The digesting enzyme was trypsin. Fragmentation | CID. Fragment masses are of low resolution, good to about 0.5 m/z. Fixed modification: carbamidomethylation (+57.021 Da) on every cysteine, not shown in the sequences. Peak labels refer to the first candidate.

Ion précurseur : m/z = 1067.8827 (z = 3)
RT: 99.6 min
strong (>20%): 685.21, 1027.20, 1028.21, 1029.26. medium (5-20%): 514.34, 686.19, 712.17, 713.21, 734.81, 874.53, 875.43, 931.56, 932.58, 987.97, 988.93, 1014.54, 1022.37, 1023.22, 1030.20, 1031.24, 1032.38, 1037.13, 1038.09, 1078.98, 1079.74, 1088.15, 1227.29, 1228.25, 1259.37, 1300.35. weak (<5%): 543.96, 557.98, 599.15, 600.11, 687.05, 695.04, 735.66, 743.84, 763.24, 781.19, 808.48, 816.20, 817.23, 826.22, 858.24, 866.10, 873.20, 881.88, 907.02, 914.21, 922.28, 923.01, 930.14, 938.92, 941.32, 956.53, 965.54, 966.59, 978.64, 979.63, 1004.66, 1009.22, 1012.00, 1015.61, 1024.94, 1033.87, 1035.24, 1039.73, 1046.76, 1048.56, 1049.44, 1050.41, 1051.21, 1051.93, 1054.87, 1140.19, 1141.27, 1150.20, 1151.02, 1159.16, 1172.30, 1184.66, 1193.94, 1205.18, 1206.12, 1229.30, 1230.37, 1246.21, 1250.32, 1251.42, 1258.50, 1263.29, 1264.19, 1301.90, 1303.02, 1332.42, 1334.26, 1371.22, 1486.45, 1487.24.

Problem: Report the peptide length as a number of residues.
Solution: Residue count: 31.

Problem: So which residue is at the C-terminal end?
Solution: Arginine (R)

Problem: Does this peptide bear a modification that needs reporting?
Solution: No, none.

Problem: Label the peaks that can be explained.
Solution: 599.15 [b6], 685.21 [y7], 686.19 [y7 M+1], 712.17 [b7], 713.21 [b7 M+1], 816.20 [y8], 826.22 [b8], 873.20 [y9], 874.53 [b16(2+)], 931.56 [b17(2+)], 941.32 [b9], 987.97 [b18(2+)], 1027.20 [y11], 1028.21 [y11 M+1], 1031.24 [b19(2+)], 1172.30 [b11], 1300.35 [b12], 1301.90 [y25(2+)], 1486.45 [b14]

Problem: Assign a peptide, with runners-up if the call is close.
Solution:
- LVADSLINDCAQSVFDLISLPGGMPGAATLR (prob. 99%)

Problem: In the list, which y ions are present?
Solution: y7, y8, y9, y11 and y25.

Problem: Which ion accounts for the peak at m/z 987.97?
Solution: The peak at m/z 987.97 is the ion b18(2+), which here means the first 18 residues (LVADSLINDCAQSVFDLI), charge 2+.

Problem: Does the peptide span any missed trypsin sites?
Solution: No.